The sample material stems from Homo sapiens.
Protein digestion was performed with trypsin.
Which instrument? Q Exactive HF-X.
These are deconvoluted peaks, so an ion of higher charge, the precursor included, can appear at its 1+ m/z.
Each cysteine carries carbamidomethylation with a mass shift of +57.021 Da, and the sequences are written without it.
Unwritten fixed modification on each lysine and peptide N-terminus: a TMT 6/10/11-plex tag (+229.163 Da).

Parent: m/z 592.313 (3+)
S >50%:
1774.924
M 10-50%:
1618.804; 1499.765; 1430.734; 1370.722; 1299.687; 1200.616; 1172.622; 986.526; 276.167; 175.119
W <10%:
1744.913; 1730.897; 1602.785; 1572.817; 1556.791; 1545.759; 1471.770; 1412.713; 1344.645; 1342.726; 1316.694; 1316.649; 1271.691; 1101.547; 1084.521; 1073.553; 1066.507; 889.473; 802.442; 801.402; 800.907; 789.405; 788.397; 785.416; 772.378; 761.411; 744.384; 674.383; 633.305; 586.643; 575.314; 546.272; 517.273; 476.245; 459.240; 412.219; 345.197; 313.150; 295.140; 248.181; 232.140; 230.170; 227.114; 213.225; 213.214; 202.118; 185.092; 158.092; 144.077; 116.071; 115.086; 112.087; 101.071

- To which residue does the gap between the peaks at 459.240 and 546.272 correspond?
  The gap amounts to 87.032; the matching residue is serine (S) at residue mass 87.032.

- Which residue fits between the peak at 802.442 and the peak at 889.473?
  The gap is 87.031, which matches serine (S), residue mass 87.032.

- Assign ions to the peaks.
  175.119: y1, 276.167: y2, 476.245: y4, 575.314: y5, 674.383: y6, 802.442: y7, 889.473: y8, 986.526: y9, 1316.694: y12, 1430.734: y13, 345.197: b1, 459.240: b2, 546.272: b3, 633.305: b4, 789.405: b5, 1101.547: b8, 1200.616: b9, 1299.687: b10, 1370.722: b11, 1499.765: b12, 800.907: b13^2, 158.092: y1-17, 785.416: y7-17, 1412.713: y13-18, 772.378: b5-17, 1084.521: b8-17, 761.411: a5, 1073.553: a8, 1172.622: a9, 1271.691: a10, 1342.726: a11, 1471.770: a12, 586.643: parent-17^3, 1774.924: parent, 185.092: internal PS, 295.140: internal PSQ-18, 313.150: internal PSQ, 412.219: internal PSQV, 101.071: immonium Q, 112.087: immonium R-17, 230.170: intact tag, 801.402: b13^2 iso1

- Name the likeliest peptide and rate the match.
  DNSSRPSQVVAETR (confidence 99%)

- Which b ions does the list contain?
  b1, b2, b3, b4, b5, b8, b9, b10, b11, b12 and b13.

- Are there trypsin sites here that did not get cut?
  The peptide contains none.

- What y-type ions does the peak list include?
  y1, y2, y4, y5, y6, y7, y8, y9, y12 and y13.

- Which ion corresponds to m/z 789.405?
  The signal at m/z 789.405 is annotated b5: the first 5 residues (DNSSR), charge 1+.